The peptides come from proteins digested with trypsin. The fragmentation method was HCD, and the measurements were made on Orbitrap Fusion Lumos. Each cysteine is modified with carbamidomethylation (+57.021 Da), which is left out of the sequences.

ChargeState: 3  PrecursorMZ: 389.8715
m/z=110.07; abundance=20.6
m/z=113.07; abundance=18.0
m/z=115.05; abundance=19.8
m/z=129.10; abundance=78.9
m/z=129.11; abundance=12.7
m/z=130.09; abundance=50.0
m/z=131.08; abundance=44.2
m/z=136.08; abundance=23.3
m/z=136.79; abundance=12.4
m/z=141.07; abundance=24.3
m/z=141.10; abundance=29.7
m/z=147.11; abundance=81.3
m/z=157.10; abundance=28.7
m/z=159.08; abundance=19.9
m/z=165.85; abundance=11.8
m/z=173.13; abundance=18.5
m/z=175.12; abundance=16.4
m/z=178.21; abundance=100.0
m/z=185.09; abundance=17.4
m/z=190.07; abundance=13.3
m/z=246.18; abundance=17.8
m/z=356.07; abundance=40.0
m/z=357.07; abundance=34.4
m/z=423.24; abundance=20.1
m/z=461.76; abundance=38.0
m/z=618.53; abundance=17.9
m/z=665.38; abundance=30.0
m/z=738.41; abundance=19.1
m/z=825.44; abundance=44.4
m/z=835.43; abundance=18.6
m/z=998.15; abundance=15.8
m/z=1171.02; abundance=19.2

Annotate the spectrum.
y(1) +K	147.11
y(2) +V	246.18
y(5) +SK(gg)Y	738.41
y(6) +S	825.44
y(7)^2 +P	461.76
b(2) +GT	159.08
y(1)-H2O	129.10
y(1)-NH3	130.09
b(2)-H2O	141.07
a(2)	131.08
imm Y	136.08

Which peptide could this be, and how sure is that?
GTSPSSK(gg)YVK
Match confidence: 99%
Also possible: none

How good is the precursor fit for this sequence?
The calculated m/z equals 389.8717; accordingly, the error equals -0.4 ppm.